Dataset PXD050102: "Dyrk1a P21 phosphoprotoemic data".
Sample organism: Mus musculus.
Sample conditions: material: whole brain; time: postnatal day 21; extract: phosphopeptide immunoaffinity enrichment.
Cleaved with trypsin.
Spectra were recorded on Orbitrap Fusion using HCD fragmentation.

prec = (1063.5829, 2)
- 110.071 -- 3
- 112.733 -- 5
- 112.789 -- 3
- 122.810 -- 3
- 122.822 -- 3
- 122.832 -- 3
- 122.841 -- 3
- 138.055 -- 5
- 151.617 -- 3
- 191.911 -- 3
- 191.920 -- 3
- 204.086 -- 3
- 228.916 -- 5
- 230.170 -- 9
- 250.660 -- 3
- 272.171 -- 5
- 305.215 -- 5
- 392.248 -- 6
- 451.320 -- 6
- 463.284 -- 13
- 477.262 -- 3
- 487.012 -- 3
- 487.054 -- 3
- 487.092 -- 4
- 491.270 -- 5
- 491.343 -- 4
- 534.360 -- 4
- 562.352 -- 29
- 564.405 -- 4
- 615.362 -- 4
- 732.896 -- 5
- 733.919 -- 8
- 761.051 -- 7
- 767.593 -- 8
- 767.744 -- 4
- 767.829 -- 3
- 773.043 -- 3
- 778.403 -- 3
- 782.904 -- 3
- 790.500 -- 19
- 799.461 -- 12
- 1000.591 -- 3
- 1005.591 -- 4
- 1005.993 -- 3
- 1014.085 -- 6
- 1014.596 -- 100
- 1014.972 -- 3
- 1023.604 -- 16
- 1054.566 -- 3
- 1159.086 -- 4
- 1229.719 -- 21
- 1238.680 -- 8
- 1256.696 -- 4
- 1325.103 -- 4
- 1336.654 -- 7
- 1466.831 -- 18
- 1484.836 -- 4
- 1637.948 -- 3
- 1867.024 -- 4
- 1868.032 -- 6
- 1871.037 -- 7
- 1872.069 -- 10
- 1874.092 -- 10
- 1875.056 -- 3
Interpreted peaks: whole tag 305.215, b1+ 392.248, y1+ 451.320, b2+ 463.284, a3+ 534.360, b3+ 562.352, y2+ 564.405, y8++ 615.362, b12-H3PO4++ 732.896, y11-H3PO4++ 733.919, y11++ 782.904, y4+ 790.500, b6-H3PO4+ 799.461, prec-H3PO4++ 1014.596, prec-H2O++ 1054.566, y8+ 1229.719, b10-H3PO4+ 1238.680, b10+ 1336.654, y11-H3PO4+ 1466.831
Proposed sequence: (+304.21)-SAVPAS(+79.97)PARDPELK(+304.21) [0.99]
Calculated monoisotopic mass: 2125.1430 Da; Precursor mass error: +3.9 ppm; Intensity explained: 57%; Bond coverage: 7 of 13; Source protein: Distal membrane-arm assembly complex protein 1 (Dmac1, Q9CQ00); Location: 31-44; Observed mass: 2125.151 Da; Order taken from the database: P4-S6, P7-D10, P11-E12